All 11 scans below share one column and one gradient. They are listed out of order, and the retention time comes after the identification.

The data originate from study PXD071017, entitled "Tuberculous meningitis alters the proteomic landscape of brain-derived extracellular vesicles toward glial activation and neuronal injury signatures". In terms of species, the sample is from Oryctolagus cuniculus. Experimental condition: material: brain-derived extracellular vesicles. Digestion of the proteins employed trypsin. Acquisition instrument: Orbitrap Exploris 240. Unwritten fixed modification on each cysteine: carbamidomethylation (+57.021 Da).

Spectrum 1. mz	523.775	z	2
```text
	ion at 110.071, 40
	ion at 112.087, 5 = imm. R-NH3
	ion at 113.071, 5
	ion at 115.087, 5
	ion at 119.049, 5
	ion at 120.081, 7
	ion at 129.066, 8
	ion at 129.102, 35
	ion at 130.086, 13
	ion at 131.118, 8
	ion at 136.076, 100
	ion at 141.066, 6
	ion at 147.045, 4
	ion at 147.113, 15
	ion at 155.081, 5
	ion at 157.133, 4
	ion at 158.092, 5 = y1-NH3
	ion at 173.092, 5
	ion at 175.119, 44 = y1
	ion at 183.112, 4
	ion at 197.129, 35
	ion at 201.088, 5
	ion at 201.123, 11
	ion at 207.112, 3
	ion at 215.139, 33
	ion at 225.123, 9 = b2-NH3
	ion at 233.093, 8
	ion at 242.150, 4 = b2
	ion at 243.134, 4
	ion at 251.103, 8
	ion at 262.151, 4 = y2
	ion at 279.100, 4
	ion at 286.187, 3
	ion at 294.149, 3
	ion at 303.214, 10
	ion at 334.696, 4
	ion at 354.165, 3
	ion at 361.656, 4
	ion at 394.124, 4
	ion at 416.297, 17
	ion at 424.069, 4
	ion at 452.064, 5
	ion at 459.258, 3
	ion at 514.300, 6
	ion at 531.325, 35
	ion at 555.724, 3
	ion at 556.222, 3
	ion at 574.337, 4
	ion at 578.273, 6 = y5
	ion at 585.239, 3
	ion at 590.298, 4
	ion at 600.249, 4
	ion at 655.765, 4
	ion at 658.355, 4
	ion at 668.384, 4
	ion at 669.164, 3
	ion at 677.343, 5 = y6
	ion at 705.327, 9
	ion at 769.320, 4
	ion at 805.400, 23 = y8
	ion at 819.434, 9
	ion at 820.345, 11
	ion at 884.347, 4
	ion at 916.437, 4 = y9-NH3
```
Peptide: LQGAVCGVSR
Confidence: strong
Competing matches: ELGSEEVRK - very weak
The evidence is split between these peptides.
Elution time: 26.9 minutes

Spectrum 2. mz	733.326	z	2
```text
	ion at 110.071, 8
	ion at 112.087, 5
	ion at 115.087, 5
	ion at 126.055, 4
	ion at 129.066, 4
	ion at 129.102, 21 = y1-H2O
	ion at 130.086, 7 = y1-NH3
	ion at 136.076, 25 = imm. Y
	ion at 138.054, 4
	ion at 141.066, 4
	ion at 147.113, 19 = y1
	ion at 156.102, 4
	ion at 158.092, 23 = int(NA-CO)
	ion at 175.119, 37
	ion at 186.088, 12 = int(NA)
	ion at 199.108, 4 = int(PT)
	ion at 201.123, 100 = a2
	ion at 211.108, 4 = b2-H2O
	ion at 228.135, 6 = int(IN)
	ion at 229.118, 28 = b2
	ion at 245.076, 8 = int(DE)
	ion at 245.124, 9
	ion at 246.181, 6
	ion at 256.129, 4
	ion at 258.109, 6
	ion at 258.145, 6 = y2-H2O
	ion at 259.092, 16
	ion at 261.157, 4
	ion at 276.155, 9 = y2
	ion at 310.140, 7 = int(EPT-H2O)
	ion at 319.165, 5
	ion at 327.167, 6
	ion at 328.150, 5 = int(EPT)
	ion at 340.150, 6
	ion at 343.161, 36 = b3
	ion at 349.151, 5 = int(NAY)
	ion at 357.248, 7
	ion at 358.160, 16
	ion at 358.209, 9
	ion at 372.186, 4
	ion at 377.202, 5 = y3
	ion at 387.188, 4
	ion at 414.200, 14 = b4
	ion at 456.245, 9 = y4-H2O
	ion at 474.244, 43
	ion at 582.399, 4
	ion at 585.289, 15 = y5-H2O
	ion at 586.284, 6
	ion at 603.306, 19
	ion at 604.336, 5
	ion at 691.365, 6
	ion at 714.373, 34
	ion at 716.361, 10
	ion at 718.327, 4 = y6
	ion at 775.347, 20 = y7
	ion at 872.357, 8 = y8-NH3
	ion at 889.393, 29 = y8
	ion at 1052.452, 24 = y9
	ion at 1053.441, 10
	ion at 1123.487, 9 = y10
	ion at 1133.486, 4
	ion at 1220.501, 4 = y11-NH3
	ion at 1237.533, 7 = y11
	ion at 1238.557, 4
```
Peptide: DINAYNGDEPTEK
Confidence: very strong
Elution time: 32.0 minutes

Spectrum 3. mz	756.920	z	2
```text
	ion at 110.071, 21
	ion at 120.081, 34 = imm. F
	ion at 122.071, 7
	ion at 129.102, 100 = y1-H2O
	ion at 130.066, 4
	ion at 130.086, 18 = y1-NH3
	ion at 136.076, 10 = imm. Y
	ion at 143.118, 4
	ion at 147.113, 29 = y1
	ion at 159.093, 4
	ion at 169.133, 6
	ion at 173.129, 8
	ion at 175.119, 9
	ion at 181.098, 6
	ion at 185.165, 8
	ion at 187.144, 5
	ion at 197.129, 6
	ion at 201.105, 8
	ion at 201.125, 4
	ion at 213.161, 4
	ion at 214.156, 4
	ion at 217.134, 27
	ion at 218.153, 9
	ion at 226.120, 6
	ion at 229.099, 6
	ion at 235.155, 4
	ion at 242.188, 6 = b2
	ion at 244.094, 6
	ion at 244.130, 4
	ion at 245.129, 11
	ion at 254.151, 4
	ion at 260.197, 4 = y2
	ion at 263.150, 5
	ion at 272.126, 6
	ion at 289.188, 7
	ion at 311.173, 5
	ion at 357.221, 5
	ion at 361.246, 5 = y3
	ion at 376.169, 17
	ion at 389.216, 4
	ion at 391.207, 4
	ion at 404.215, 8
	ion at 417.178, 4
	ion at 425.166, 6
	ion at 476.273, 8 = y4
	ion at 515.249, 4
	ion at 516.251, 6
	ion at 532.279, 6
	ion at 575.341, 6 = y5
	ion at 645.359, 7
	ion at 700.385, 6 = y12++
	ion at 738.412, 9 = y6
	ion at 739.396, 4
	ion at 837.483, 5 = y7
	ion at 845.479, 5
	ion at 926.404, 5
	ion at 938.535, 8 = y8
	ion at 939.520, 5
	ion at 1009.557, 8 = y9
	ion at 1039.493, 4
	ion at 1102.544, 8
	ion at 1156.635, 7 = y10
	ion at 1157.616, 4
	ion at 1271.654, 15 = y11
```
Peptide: IKDFATVYVDTIK
Confidence: very strong
Elution time: 50.7 minutes

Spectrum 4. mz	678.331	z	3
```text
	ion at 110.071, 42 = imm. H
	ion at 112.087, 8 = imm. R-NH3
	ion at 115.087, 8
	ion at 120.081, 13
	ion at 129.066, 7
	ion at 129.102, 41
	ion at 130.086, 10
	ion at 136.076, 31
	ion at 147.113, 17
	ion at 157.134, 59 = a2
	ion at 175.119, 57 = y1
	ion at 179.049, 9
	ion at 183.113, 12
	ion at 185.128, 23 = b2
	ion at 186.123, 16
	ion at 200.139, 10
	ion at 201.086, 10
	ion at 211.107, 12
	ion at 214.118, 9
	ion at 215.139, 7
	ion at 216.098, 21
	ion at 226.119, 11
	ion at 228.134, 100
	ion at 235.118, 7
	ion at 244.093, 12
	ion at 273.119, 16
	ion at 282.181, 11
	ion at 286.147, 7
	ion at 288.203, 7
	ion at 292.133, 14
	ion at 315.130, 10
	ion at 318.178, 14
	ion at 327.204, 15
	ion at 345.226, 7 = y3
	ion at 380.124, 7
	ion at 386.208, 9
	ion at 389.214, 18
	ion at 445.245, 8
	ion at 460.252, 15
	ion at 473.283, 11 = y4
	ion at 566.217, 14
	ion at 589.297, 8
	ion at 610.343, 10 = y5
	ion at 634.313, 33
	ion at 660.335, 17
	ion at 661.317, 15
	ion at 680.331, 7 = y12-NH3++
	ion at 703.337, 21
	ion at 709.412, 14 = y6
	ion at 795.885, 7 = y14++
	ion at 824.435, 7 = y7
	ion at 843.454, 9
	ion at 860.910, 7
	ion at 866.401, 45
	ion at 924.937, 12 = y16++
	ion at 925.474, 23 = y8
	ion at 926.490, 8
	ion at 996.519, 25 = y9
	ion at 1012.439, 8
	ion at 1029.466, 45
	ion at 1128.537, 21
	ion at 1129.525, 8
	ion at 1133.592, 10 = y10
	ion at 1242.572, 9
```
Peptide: ALEEDVENHATDVHQAVR
Confidence: very strong
Likely interfering peptide: INVYYNEAAGNK, 2+, precursor 678.33. Ions: y1 147.113, b2 228.134, y3 318.178, b3 327.204, y4 389.214, y5 460.252, y6 589.297, y7 703.337, y8 866.401, y9 1029.466, y10 1128.537, y11 1242.572
Elution time: 35.2 minutes

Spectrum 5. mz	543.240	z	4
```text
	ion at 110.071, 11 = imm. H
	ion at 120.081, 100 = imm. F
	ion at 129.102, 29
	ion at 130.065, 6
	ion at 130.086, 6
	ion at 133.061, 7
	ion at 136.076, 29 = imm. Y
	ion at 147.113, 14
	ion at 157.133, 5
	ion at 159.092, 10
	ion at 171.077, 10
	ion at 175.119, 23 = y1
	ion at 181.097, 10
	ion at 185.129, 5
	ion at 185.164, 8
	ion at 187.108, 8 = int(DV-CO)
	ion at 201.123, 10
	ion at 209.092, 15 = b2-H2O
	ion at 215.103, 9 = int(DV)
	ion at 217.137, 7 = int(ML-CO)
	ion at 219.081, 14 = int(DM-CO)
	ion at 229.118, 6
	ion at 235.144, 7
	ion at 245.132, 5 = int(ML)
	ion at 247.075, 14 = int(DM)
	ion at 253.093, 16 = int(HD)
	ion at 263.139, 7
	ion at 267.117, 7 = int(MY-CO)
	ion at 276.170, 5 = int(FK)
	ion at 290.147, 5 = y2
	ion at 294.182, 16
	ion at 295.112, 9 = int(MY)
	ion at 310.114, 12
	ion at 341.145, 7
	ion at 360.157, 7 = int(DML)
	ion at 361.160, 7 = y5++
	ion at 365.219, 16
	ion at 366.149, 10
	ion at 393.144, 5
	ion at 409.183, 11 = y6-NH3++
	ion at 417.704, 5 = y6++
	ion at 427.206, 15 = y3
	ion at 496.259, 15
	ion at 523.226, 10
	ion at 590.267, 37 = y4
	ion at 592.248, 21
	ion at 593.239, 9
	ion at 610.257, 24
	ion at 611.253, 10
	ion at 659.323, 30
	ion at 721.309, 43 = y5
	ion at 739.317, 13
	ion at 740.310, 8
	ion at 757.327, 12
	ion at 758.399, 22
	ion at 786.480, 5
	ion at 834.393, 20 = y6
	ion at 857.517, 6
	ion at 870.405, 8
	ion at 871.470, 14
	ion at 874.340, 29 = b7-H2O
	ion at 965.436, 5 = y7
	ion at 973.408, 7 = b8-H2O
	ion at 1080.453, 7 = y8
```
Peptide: EPDCFKDVVDMLMYHDR
Confidence: very strong
Elution time: 67.2 minutes

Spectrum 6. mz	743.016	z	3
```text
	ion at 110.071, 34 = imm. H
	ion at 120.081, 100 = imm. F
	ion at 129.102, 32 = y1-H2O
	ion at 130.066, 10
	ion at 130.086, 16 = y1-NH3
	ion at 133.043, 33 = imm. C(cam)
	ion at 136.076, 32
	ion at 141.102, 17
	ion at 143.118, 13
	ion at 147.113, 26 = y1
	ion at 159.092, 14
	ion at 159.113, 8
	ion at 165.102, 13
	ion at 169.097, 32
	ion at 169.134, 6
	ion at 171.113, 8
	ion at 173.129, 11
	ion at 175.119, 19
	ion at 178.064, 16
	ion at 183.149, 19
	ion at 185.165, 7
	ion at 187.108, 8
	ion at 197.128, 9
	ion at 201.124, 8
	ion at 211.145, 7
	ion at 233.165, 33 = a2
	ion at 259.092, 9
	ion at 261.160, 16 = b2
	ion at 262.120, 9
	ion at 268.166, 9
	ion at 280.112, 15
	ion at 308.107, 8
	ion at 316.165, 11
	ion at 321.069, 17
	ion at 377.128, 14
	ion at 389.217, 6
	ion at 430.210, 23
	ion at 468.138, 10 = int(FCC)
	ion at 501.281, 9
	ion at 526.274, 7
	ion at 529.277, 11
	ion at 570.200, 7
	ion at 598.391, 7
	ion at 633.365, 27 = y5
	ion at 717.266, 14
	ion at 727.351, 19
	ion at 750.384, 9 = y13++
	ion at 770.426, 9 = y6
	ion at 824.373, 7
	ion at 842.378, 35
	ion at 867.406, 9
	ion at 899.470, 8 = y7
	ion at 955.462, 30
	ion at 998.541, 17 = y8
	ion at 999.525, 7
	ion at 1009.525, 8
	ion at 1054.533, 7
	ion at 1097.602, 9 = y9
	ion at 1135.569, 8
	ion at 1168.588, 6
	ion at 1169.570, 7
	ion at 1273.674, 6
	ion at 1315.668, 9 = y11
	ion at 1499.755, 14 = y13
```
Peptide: LFCCFPSSMVVEHPEFLK
Confidence: very strong
Elution time: 64.1 minutes

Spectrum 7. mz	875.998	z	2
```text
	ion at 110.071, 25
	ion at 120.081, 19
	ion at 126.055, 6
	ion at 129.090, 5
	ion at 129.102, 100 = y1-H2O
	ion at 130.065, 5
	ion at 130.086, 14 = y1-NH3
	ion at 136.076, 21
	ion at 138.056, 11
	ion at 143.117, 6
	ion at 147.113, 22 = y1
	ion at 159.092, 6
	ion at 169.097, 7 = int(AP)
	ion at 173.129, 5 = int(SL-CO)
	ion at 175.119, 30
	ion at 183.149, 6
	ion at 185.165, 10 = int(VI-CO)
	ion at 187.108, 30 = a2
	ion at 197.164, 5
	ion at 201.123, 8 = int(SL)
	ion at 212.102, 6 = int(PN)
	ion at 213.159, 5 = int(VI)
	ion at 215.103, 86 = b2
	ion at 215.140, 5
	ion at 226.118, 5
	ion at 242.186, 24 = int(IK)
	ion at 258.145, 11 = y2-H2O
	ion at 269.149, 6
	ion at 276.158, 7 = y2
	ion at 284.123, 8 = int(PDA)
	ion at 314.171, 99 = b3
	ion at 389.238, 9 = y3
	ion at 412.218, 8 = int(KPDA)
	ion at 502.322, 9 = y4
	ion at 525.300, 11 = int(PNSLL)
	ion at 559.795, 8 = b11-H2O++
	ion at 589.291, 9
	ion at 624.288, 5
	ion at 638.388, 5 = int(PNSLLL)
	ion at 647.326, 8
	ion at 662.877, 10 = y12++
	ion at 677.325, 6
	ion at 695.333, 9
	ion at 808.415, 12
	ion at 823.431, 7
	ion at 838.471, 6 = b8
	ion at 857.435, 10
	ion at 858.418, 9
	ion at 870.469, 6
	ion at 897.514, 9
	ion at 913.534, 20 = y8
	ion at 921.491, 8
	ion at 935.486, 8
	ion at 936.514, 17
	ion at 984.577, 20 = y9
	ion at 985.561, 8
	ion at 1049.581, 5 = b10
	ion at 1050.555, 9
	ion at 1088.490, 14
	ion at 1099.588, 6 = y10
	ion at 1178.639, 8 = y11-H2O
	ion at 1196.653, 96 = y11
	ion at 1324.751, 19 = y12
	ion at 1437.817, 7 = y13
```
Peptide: DVVIKPDAPNSLLLEK
Confidence: very strong
Elution time: 52.2 minutes

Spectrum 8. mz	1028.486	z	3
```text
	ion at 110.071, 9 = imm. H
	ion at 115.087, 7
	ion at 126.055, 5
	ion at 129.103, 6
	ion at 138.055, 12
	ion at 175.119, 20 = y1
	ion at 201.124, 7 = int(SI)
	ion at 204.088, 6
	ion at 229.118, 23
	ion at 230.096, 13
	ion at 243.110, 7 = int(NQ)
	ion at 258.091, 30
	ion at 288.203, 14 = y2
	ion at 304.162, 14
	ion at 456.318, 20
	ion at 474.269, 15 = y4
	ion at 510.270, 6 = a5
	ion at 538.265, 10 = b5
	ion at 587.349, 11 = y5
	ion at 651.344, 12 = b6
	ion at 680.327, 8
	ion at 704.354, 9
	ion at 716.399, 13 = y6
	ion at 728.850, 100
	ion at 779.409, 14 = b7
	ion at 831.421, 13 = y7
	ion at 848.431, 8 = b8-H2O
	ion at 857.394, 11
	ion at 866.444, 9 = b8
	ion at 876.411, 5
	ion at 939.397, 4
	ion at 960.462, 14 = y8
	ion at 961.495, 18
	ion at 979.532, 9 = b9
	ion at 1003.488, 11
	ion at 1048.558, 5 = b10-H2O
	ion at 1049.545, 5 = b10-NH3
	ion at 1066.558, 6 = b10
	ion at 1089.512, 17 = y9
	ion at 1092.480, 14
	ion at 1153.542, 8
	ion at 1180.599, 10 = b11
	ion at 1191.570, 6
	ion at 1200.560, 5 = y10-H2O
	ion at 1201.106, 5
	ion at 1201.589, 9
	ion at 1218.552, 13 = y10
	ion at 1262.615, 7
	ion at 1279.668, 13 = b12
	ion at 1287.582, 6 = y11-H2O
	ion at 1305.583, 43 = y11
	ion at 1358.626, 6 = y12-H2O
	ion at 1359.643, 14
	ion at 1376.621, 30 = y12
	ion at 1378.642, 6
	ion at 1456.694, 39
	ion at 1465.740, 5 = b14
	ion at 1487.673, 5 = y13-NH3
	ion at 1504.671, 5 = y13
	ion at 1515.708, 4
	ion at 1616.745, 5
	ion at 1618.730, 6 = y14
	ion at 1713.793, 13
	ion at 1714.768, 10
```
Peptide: IAESHLQSISNVGENQASEEEDELGELR
Confidence: very strong
Elution time: 53.2 minutes

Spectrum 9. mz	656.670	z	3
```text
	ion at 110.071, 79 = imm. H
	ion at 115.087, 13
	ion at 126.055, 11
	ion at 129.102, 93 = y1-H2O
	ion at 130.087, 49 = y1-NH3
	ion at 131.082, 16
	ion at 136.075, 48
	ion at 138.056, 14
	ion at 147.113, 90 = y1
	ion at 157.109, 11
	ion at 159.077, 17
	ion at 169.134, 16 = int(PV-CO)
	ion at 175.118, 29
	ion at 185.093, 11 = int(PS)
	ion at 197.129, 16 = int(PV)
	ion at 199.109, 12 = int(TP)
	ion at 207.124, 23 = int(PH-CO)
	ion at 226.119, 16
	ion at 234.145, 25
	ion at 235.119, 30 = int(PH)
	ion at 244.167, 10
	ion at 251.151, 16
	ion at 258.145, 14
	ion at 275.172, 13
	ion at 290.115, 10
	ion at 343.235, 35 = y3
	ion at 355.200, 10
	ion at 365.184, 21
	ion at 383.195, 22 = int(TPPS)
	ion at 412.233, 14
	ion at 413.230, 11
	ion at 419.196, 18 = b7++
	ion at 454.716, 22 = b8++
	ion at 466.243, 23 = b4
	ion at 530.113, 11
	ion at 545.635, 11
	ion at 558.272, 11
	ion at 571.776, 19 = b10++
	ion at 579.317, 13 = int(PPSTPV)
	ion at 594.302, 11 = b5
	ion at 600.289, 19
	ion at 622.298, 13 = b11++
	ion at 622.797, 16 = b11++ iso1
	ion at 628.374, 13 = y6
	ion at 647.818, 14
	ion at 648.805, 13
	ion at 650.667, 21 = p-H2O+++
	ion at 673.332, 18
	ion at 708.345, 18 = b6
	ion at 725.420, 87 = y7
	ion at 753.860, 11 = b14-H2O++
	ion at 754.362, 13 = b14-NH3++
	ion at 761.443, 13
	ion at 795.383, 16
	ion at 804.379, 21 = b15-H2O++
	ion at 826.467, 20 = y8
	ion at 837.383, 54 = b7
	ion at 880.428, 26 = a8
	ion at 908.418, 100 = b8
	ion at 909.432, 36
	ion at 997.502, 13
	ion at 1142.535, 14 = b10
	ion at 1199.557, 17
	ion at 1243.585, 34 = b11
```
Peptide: RPPDQNEAPHTPPSTPVK
Confidence: very strong
Elution time: 25.1 minutes

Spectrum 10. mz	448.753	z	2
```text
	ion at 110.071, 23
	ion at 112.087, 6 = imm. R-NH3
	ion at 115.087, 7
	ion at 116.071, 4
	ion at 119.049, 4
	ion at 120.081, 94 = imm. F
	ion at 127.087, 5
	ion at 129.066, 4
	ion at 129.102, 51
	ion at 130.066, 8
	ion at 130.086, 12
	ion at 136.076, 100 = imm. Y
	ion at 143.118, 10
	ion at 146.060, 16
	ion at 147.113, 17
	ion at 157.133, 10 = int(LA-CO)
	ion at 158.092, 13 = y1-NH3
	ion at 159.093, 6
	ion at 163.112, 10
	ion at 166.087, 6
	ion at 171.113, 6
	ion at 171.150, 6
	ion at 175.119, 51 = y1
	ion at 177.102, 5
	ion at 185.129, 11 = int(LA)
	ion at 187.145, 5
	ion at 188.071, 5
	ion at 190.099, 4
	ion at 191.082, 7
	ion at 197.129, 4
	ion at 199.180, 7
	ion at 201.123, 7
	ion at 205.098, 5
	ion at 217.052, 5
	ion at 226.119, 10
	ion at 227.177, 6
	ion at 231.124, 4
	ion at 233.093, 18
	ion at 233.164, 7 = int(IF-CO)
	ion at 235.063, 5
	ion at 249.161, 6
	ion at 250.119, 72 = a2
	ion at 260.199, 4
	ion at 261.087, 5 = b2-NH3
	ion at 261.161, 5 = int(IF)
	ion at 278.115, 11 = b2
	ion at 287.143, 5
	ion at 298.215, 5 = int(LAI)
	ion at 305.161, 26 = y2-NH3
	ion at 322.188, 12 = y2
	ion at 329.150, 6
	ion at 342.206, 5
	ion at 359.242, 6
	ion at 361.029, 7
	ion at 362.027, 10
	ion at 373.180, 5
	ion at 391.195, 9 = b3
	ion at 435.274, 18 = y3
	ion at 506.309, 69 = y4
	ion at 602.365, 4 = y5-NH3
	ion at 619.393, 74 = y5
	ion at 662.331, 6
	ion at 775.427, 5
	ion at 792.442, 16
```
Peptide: NYLAIFR
Confidence: very strong
Elution time: 55.0 minutes

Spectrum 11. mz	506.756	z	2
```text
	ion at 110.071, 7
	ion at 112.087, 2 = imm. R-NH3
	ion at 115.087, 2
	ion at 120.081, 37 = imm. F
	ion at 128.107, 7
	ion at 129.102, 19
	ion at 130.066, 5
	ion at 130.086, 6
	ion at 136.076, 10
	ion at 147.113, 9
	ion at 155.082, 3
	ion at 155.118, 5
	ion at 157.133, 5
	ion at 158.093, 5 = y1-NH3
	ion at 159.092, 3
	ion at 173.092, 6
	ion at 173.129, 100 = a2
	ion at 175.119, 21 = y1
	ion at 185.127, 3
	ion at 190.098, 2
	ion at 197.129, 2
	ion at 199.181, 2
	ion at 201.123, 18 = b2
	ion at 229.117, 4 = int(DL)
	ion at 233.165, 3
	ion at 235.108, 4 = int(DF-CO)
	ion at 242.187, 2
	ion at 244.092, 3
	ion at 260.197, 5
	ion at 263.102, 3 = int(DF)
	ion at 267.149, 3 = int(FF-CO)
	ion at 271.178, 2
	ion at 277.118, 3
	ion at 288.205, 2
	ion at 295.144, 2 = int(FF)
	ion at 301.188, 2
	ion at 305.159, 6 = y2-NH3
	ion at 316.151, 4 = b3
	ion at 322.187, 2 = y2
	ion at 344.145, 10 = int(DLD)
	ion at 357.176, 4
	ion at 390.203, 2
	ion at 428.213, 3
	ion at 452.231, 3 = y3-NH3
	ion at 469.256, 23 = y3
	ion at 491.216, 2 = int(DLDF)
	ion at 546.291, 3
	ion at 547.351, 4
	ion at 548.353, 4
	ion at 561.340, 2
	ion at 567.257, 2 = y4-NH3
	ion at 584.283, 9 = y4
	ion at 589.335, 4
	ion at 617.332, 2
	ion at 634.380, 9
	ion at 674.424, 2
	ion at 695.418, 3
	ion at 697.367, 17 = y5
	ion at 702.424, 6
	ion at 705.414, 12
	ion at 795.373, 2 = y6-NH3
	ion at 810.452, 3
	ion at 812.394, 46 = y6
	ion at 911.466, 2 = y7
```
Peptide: TVDLDFFR
Confidence: very strong
Elution time: 61.5 minutes